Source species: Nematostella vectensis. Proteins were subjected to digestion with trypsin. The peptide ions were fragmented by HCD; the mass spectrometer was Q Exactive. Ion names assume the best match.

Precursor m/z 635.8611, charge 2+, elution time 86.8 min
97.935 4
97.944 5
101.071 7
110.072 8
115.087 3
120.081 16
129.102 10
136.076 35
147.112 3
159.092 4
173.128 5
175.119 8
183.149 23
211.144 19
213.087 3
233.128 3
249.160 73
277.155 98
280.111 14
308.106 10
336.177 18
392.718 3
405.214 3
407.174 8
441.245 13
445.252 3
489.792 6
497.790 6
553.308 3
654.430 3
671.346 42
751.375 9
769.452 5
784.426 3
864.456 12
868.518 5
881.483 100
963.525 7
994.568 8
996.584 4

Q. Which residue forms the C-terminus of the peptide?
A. R, arginine.

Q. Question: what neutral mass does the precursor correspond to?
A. In daltons, 1269.708, from (m/z − 1.00728) × 2.

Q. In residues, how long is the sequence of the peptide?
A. It contains 11 residues.

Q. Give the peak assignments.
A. 101.071 = immonium Q | 136.076 = immonium Y | 175.119 = y1 | 183.149 = int. IP-CO | 211.144 = int. IP | 249.160 = a2 | 277.155 = b2 | 336.177 = y6 2+ | 392.718 = y7 2+ | 441.245 = y8 2+ | 445.252 = y4 | 497.790 = y9 2+ | 671.346 = y6 | 784.426 = y7 | 864.456 = y8-NH3 | 881.483 = y8 | 994.568 = y9

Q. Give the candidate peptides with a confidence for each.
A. IYIPLPEQAAR
Certainty: 99%

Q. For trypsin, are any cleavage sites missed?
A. There are none.

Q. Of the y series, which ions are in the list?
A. y1, y4, y6, y7, y8 and y9.

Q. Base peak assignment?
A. The m/z 881.483 peak is y8, meaning the last 8 residues (PLPEQAAR), charge 1+.

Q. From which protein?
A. vesicle-fusing ATPase (NEMVEDRAFT_v1g245819, A7SK75), residues 294 to 304.